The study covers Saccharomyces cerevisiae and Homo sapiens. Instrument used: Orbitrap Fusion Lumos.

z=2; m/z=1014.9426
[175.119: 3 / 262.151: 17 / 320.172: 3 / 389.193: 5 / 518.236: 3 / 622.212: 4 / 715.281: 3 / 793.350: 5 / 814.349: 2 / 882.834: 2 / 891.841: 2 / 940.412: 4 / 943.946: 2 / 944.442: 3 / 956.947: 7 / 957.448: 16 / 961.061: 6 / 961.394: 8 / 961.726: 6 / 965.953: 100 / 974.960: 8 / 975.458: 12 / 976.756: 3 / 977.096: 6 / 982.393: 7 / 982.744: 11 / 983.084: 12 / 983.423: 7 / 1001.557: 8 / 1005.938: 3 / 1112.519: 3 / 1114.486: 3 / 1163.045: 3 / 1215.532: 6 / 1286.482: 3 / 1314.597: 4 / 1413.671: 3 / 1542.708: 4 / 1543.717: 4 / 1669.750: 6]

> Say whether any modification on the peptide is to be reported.
Yes, namely phosphorylation on S3.

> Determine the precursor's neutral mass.
2027.871 Da [(m/z − 1.00728) × 2].

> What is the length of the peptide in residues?
17 residues long.

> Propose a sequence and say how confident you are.
RYS[Phospho]EVVTSSFPSMTDSR
Est. probability: 0.99
Competing matches: none in contention

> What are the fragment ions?
175.119 y1 | 262.151 y2 | 793.350 y7 | 940.412 y8 | 1114.486 y10 | 1215.532 y11 | 1314.597 y12 | 1413.671 y13 | 1542.708 y14 | 320.172 b2 | 715.281 b5 | 814.349 b6 | 389.193 b3-H3PO4 | 518.236 b4-H3PO4 | 1669.750 b15-H3PO4 | 965.953 parent-H3PO4^2+ | 1005.938 parent-H2O^2+ | 1543.717 y14 M+1

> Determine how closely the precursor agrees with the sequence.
+2.3 ppm, based on a calculated m/z of 1014.9403.